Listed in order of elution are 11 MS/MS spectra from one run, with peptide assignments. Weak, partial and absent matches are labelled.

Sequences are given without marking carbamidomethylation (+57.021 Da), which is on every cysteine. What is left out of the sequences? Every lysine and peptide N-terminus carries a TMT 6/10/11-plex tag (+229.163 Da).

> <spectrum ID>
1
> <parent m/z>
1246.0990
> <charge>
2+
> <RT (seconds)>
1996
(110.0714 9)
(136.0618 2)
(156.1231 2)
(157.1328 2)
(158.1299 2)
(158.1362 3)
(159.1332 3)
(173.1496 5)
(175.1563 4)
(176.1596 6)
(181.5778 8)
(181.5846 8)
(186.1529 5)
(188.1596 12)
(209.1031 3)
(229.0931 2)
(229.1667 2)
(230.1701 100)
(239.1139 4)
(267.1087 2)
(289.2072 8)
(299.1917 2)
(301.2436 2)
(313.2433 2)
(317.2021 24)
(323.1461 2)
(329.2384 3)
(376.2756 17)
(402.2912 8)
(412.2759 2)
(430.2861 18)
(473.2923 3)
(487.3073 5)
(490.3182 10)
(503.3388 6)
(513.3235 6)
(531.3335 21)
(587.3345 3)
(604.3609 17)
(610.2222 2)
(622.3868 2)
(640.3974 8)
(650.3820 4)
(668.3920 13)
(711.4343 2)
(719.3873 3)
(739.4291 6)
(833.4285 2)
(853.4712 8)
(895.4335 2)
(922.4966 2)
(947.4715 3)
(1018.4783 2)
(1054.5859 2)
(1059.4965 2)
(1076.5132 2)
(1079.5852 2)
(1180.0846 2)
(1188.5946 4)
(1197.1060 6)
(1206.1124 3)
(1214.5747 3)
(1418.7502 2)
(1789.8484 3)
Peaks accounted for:
  376.2756 y1
  490.3182 y2
  604.3609 y3
  719.3873 y4
  833.4285 y5
  947.4715 y6
  1076.5132 y7
  317.2021 b1
  430.2861 b2
  531.3335 b3
  668.3920 b4
  739.4291 b5
  853.4712 b6
  473.2923 y2-NH3
  587.3345 y3-NH3
  1059.4965 y7-NH3
  412.2759 b2-H2O
  513.3235 b3-H2O
  650.3820 b4-H2O
  922.4966 b7-H3PO4
  289.2072 a1
  402.2912 a2
  503.3388 a3
  640.3974 a4
  711.4343 a5
  209.1031 internal HA
  229.0931 internal NN
  239.1139 internal TH
  267.1087 internal HE
  323.1461 internal HAN
  110.0714 immonium H
  230.1701 tag ion
Best candidate: SLTHANS(+79.97)RTHENNDNNK at M+1 (leaning); or SLTHANSRT(+79.97)HENNDNNK at M+1 (doubtful)
Localization is not certain.

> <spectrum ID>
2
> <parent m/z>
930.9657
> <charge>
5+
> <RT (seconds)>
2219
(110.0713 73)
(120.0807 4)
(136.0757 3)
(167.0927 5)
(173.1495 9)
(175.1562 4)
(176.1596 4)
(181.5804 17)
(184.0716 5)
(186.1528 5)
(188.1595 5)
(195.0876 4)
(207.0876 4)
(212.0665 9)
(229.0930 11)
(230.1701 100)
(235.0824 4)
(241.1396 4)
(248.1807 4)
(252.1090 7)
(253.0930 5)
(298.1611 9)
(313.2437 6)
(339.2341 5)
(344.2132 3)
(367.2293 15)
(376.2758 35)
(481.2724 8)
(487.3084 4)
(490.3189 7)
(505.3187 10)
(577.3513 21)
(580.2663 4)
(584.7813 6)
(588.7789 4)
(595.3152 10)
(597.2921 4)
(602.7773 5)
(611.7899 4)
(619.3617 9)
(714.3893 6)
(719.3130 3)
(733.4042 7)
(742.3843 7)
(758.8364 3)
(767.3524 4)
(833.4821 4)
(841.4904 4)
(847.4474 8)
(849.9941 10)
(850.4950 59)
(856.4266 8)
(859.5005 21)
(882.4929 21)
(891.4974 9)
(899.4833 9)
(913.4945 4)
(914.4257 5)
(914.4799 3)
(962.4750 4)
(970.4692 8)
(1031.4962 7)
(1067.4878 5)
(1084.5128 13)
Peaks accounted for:
  376.2758 y1
  505.3187 y2
  619.3617 y3
  733.4042 y4
  847.4474 y5
  962.4750 y6
  367.2293 b1
  481.2724 b2
  241.1396 b2 2+
  595.3152 b3
  298.1611 b3 2+
  742.3843 b4
  856.4266 b5
  970.4692 b6
  1084.5128 b7
  487.3084 y2-H2O
  1031.4962 y7-H3PO4
  584.7813 y8-H3PO4 2+
  1067.4878 b7-NH3
  602.7773 b8-NH3 2+
  339.2341 a1
  714.3893 a4
  110.0713 immonium H
  120.0807 immonium F
  136.0757 immonium Y
  230.1701 tag ion
Best candidate: HNNFNNNHM(+15.99)NNYNGHNNNNNDDDDNGDHS(+79.97)DNNNEK at M+1 (leaning); or HNNFNNNHM(+15.99)NNY(+79.97)N(+0.98)GHNNNNNDDDDNGDHSDNNNEK (doubtful); or HNNFNNNHM(+15.99)NNY(+79.97)NGHNNNNNDDDDN(+0.98)GDHSDNNNEK (doubtful)

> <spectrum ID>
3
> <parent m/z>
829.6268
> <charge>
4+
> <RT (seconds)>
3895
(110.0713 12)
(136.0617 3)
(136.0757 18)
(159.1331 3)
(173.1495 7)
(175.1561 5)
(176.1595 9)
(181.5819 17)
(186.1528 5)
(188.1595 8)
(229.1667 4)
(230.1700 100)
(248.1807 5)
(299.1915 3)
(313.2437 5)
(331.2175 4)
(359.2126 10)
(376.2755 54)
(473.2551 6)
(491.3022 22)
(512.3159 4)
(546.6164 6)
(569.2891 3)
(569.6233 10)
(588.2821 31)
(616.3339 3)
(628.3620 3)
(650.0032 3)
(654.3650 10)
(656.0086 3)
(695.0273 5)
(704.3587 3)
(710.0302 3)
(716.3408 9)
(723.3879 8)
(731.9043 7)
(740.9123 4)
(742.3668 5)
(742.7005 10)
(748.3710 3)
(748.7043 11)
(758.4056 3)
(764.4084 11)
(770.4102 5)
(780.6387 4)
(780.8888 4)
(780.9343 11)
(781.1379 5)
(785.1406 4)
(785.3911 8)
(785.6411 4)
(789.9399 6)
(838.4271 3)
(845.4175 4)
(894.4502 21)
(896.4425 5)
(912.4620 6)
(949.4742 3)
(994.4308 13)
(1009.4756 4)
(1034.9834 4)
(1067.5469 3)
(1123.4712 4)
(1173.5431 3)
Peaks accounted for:
  376.2755 y1
  491.3022 y2
  654.3650 y3
  912.4620 y6
  359.2126 b1
  473.2551 b2
  588.2821 b3
  716.3408 b4
  994.4308 b6
  1123.4712 b7
  723.3879 y4-H2O
  894.4502 y6-H2O
  1009.4756 y7-H2O
  331.2175 a1
  136.0757 immonium Y
  230.1700 tag ion
Best candidate: ENDQYDEKRS(+79.97)IQY(+79.97)N(+0.98)GNSYDK at M+1 (leaning)

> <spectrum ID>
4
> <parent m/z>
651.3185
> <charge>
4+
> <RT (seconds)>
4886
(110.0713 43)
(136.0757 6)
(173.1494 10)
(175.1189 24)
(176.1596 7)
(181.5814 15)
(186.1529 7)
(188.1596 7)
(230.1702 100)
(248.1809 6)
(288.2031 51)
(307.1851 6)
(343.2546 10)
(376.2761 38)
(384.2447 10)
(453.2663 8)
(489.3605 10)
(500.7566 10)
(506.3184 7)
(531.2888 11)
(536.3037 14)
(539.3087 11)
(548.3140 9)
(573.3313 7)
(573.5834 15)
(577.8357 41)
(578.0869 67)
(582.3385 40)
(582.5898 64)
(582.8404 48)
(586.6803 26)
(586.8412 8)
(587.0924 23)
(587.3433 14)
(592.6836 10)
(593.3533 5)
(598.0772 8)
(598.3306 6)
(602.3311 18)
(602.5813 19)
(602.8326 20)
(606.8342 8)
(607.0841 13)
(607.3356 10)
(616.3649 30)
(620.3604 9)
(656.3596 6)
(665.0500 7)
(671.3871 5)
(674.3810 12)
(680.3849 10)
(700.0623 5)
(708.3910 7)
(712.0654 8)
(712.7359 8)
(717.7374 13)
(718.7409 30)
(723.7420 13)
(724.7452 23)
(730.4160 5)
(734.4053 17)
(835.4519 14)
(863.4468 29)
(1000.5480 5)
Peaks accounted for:
  175.1189 y1
  288.2031 y2
  531.2888 y4
  616.3649 y8 2+
  384.2447 b2
  708.3910 y10-H3PO4 2+
  453.2663 b3-H3PO4
  230.1702 tag ion
Best candidate: PGS(+79.97)T(+79.97)KS(+79.97)DTKLENEIR (leaning); or PGS(+79.97)T(+79.97)KSDT(+79.97)KLENEIR (doubtful)
Localization is not certain.

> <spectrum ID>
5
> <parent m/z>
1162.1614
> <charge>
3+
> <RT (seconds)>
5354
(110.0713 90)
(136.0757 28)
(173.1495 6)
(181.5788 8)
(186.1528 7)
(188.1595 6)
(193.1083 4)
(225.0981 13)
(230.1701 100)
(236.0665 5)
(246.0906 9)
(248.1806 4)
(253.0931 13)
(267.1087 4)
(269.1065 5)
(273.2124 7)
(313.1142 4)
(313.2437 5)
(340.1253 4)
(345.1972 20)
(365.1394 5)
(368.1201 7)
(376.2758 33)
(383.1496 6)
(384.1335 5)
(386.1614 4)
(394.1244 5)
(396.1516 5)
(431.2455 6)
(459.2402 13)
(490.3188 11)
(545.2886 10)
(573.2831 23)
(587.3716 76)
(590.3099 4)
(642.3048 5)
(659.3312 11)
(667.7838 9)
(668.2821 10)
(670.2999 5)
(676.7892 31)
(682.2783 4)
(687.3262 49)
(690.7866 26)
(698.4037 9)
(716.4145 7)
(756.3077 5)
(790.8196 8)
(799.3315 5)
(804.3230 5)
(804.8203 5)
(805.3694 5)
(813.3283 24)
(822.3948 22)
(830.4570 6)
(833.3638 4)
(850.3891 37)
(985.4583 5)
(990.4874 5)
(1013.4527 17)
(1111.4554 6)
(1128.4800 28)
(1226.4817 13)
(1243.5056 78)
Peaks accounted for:
  376.2758 y1
  490.3188 y2
  587.3716 y3
  716.4145 y4
  830.4570 y5
  990.4874 y6
  345.1972 b1
  459.2402 b2
  573.2831 b3
  687.3262 b4
  850.3891 b5
  1013.4527 b6
  1128.4800 b7
  1243.5056 b8
  690.7866 b9 2+
  756.3077 b10 2+
  813.3283 b11 2+
  698.4037 y4-H2O
  670.2999 b4-NH3
  833.3638 b5-NH3
  1111.4554 b7-NH3
  1226.4817 b8-NH3
  682.2783 b9-NH3 2+
  804.3230 b11-H2O 2+
  804.8203 b11-NH3 2+
  431.2455 a2
  545.2886 a3
  659.3312 a4
  822.3948 a5
  985.4583 a6
  225.0981 internal DH-CO
  246.0906 internal MN
  253.0931 internal DH
  269.1065 internal HM
  368.1201 internal DDH
  383.1496 internal HMN
  384.1335 internal DHM
  394.1244 internal YDD
  110.0713 immonium H
  136.0757 immonium Y
  230.1701 tag ion
Best candidate: DNNNYYDDHMNMILTS(+79.97)NECNEPNK at M+1 (tentative); or DNNNYYDDHMNMILT(+79.97)SNECNEPNK at M+1 (tentative)
Localization is not certain.

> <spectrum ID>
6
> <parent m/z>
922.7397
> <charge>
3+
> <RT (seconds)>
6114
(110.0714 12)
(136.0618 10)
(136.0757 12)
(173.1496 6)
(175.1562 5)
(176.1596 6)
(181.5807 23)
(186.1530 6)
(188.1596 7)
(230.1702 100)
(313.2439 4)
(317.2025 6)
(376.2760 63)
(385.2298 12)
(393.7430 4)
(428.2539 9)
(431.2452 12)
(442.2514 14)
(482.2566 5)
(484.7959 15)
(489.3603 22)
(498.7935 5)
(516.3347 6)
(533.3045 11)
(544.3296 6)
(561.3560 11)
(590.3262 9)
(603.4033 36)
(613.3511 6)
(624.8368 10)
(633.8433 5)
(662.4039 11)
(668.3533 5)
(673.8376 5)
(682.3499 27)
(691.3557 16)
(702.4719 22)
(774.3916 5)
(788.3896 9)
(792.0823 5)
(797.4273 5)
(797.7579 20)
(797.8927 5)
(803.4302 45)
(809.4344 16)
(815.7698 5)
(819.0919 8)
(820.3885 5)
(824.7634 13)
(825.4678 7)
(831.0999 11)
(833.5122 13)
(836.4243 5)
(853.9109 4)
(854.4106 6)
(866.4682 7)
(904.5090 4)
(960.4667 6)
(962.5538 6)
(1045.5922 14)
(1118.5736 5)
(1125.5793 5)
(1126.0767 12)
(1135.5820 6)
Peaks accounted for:
  376.2760 y1
  489.3603 y2
  603.4033 y3
  702.4719 y4
  833.5122 y5
  962.5538 y6
  317.2025 b1
  431.2452 b2
  544.3296 b3
  1045.5922 y7-CH4SO
  613.3511 b4-H3PO4
  385.2298 b5-H3PO4 2+
  442.2514 b6-H3PO4 2+
  498.7935 b7-H3PO4 2+
  516.3347 a3
  230.1702 tag ion
Best candidate: SNIS(+79.97)RNIS(+79.97)NS(+79.97)DM(+15.99)EMVNLK (confident)

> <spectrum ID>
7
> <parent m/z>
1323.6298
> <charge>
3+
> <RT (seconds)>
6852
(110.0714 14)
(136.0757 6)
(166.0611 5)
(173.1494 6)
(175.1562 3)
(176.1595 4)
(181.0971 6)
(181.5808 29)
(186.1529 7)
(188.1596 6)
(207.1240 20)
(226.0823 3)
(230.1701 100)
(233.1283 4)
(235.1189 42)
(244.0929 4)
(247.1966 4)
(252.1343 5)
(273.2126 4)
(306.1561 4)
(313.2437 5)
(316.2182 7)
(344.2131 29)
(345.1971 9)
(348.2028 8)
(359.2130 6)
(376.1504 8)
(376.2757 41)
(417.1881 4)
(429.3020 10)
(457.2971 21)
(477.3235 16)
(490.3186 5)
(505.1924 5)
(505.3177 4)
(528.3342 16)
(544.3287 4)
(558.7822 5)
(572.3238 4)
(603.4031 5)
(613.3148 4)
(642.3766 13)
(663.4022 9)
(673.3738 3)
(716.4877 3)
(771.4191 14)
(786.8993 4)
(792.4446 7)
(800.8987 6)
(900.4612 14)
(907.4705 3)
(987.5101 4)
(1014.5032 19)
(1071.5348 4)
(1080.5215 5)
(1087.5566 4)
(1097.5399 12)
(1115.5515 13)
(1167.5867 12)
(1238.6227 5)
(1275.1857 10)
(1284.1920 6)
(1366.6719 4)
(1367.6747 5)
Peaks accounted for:
  376.2757 y1
  477.3235 y2
  663.4022 y3
  792.4446 y4
  907.4705 y5
  1167.5867 y7
  1238.6227 y8
  1367.6747 y9
  344.2131 b1
  457.2971 b2
  528.3342 b3
  642.3766 b4
  771.4191 b5
  900.4612 b6
  1014.5032 b7
  1115.5515 b8
  1097.5399 b8-H2O
  1366.6719 b11-H3PO4
  800.8987 b13-H3PO4 2+
  316.2182 a1
  429.3020 a2
  1087.5566 a8
  207.1240 internal PH-CO
  226.0823 internal NE-H2O
  235.1189 internal PH
  244.0929 internal NE
  306.1561 internal APH
  348.2028 internal PHL
  376.1504 internal PYD
  505.1924 internal PYDE
  110.0714 immonium H
  136.0757 immonium Y
  230.1701 tag ion
Best candidate: NLANEENTPT(+79.97)APHLIENQYAAEAPYDEWTK at M+1 (leaning); or NLANEENTPTAPHLIENQY(+79.97)AAEAPYDEWTK at M+1 (doubtful); or NLANEENT(+79.97)PTAPHLIENQYAAEAPYDEWTK at M+1 (doubtful)
Localization is not certain.

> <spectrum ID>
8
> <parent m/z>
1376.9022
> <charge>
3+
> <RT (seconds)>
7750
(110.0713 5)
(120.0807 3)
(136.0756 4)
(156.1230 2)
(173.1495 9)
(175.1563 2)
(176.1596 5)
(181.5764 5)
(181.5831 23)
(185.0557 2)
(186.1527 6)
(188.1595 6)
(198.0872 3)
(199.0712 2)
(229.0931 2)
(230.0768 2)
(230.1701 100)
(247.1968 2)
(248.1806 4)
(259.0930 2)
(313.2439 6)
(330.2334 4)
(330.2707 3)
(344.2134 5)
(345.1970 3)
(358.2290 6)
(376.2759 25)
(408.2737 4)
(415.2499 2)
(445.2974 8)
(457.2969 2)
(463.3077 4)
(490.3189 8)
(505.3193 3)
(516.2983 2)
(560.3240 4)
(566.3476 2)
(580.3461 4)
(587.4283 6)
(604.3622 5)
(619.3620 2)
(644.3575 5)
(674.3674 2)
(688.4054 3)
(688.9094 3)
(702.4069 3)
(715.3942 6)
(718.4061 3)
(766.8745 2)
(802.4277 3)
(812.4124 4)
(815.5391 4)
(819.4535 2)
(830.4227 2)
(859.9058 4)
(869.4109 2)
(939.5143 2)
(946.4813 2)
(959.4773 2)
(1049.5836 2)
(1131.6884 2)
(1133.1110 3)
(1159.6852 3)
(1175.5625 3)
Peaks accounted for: nothing assigned
Best candidate: no peptide assigned

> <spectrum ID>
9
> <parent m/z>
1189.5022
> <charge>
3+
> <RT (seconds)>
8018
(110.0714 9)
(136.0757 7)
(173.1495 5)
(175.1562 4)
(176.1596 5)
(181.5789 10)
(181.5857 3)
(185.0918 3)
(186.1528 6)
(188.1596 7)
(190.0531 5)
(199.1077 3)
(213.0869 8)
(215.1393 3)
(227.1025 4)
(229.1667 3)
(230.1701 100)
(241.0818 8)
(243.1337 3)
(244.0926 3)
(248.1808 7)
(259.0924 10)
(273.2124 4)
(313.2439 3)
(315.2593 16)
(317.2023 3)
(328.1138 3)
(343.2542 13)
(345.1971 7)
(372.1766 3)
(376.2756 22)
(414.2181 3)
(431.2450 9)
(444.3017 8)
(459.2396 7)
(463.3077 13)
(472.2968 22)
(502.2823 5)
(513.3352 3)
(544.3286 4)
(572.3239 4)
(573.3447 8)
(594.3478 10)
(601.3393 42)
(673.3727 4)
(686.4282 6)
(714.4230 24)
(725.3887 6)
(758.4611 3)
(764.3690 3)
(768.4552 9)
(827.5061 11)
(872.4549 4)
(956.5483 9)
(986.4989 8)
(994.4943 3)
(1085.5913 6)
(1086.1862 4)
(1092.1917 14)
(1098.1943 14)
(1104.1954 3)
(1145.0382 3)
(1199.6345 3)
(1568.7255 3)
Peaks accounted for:
  376.2756 y1
  463.3077 y2
  594.3478 y3
  725.3887 y4
  872.4549 y5
  986.4989 y6
  343.2542 b1
  472.2968 b2
  601.3393 b3
  714.4230 b4
  827.5061 b5
  956.5483 b6
  1085.5913 b7
  1199.6345 b8
  315.2593 a1
  444.3017 a2
  573.3447 a3
  686.4282 a4
  215.1393 internal EI-CO
  241.0818 internal EE-H2O
  243.1337 internal EI
  244.0926 internal EN
  259.0924 internal EE
  372.1766 internal EEI
  110.0714 immonium H
  230.1701 tag ion
Best candidate: LEEIIEENES(+79.97)HT(+79.97)ERT(+79.97)EGDNFMMSK (fairly confident)

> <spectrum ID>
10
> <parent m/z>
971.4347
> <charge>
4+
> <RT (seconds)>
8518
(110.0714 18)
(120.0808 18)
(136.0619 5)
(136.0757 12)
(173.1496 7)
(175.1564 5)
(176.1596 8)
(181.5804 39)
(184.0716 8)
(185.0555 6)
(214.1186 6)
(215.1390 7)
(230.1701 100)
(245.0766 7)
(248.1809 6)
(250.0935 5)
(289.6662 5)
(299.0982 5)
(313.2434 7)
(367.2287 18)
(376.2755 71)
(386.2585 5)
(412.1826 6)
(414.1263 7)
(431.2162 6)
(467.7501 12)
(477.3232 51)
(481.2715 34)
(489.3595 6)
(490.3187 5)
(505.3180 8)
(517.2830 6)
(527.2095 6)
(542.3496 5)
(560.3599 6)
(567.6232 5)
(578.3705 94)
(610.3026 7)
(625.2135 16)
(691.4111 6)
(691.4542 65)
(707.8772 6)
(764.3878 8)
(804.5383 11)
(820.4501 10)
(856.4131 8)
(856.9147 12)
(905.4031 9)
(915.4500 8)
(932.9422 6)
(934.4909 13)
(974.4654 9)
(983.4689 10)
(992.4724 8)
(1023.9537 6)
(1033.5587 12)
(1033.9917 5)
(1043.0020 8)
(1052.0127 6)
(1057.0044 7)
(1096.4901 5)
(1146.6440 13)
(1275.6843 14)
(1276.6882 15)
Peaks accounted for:
  376.2755 y1
  477.3232 y2
  578.3705 y3
  691.4542 y4
  804.5383 y5
  367.2287 b1
  481.2715 b2
  289.6662 b3 2+
  691.4111 b4
  820.4501 b5
  934.4909 b6
  467.7501 b6 2+
  1033.5587 b7
  517.2830 b7 2+
  1146.6440 b8
  1275.6843 b9
  764.3878 b11 2+
  905.4031 b13 2+
  560.3599 y3-H2O
  856.4131 b13-H3PO4 2+
  214.1186 internal NV
  215.1390 internal IT
  245.0766 internal DE
  110.0714 immonium H
  120.0808 immonium F
  230.1701 tag ion
  856.9147 b13-H3PO4 2+ 13C
  1276.6882 b9 13C
Best candidate: HNPLENVIEHDS(+79.97)DSTT(+79.97)FLS(+79.97)NDDEIITTK (doubtful); or HNPLENVIEHDS(+79.97)DS(+79.97)TTFLS(+79.97)NDDEIITTK (doubtful); or HNPLENVIEHDS(+79.97)DS(+79.97)TT(+79.97)FLSNDDEIITTK (doubtful); or HNPLENVIEHDS(+79.97)DST(+79.97)TFLS(+79.97)NDDEIITTK (doubtful)
Localization is not certain.

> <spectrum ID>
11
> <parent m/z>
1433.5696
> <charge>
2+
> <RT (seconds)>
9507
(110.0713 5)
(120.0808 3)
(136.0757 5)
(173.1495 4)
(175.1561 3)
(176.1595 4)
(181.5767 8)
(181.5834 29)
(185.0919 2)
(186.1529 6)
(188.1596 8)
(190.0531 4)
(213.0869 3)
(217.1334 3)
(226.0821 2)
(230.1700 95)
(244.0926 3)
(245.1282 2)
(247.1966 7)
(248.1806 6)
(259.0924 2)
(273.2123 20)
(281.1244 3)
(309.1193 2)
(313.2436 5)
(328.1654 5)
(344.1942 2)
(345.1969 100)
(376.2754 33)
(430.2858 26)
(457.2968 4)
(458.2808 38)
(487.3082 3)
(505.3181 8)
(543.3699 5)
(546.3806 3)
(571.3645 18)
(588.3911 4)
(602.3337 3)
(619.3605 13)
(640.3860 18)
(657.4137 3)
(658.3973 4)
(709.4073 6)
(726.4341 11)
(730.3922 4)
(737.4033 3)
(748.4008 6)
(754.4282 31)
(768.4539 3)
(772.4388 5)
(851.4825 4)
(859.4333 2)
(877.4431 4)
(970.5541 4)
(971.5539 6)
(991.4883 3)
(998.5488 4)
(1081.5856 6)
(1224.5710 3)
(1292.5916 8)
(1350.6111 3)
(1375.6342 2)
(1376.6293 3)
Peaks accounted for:
  376.2754 y1
  505.3181 y2
  619.3605 y3
  748.4008 y4
  877.4431 y5
  991.4883 y6
  345.1969 b1
  458.2808 b2
  571.3645 b3
  658.3973 b4
  772.4388 b5
  487.3082 y2-H2O
  602.3337 y3-NH3
  730.3922 y4-H2O
  859.4333 y5-H2O
  640.3860 b4-H2O
  754.4282 b5-H2O
  851.4825 b6-H2O
  998.5488 b7-H2O
  430.2858 a2
  543.3699 a3
  217.1334 internal PF-CO
  226.0821 internal NE-H2O
  244.0926 internal NE
  245.1282 internal PF
  259.0924 internal EE
  120.0808 immonium F
  136.0757 immonium Y
  230.1700 tag ion
Best candidate: DILSNPFT(+79.97)T(+79.97)S(+79.97)S(+79.97)YNEENEK (doubtful); or DILSNPFT(+79.97)TS(+79.97)S(+79.97)Y(+79.97)NEENEK (doubtful); or DILSNPFT(+79.97)T(+79.97)SS(+79.97)Y(+79.97)NEENEK (doubtful); or DILSNPFT(+79.97)T(+79.97)S(+79.97)SY(+79.97)NEENEK (doubtful)
Localization is not certain.

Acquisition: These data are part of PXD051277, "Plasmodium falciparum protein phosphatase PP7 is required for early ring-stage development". The biological material was derived from Plasmodium falciparum 3D7. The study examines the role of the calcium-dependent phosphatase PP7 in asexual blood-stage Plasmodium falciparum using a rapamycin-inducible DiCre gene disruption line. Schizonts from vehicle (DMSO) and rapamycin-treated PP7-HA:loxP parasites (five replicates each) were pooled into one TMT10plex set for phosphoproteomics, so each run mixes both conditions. The sample: strain: 3D7 DiCre PP7-HA:loxP; material: schizonts (saponin-lysed parasite pellet); medium: RPMI 1640 with Albumax II in human erythrocytes; extract: SMOAC phosphopeptide enrichment, basic reversed-phase fractionation; tmt channels: vehicle (DMSO) vs rapamycin-induced PP7 disruption, 5 each; fraction: fraction 4. Digestion enzyme: trypsin. Spectra were acquired by HCD fragmentation; the instrument was Orbitrap Eclipse.